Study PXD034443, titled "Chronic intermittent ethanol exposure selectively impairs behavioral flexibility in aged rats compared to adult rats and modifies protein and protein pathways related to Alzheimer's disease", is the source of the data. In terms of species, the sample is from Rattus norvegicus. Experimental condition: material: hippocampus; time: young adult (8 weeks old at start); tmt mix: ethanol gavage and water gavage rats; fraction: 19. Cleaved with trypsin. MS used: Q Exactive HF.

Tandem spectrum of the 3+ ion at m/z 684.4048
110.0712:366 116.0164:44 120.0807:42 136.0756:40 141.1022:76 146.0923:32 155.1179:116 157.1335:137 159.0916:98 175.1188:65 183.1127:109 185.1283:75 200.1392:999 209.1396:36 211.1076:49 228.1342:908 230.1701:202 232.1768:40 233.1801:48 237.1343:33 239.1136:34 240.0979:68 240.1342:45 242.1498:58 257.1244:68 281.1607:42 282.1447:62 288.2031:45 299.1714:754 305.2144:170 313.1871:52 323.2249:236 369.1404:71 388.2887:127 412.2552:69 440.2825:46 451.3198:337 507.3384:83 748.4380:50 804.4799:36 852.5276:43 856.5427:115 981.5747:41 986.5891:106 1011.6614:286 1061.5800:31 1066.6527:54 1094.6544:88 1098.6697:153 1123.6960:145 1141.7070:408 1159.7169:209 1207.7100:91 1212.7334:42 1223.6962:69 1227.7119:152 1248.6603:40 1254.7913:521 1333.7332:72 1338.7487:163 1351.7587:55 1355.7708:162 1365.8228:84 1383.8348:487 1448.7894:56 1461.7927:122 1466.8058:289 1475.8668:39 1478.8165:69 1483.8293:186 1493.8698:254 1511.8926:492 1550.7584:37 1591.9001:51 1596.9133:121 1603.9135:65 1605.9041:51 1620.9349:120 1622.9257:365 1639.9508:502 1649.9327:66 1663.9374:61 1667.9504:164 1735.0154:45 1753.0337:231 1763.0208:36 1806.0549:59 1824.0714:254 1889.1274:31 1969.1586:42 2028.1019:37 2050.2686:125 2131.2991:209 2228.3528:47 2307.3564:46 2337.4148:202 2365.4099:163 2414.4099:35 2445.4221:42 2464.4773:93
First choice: NIAIQQELEK(tmtpro)EK(tmtpro)
Reliability: 0.98
Also possible: n/a
Modified residues: a TMTpro tag on K10 and a TMTpro tag on K12; Formula: C78[13C]14H157N19[15N]4O28; Monoisotopic mass: 2050.1920 Da; Mass error: +0.3 ppm; Backbone bonds with an ion: 8 of 11; Protein: STAM-binding protein (Stambp, Q8R424); Residues: 135-146; Taxon: Rattus norvegicus; Precursor neutral mass: 2050.193 Da; Order not fixed by the main ion series: N1-I2, E9-E11
Peaks accounted for:
451.32	y1
1141.71	y4
1254.79	y5
1383.83	y6
1511.89	y7
1639.95	y8
1753.03	y9
1824.07	y10
228.13	b2
299.17	b3
412.26	b4
1123.70	y4-18
1365.82	y6-18
1493.87	y7-18
1622.93	y8-17
1735.02	y9-18
1806.05	y10-18
211.11	b2-17
281.16	b3-18
282.14	b3-17
200.14	a2
157.13	int IA-28
185.13	int IA
242.15	int IQ
257.12	int QQ
313.19	int AIQ
804.48	int ELEK(tmtpro)
305.21	whole tag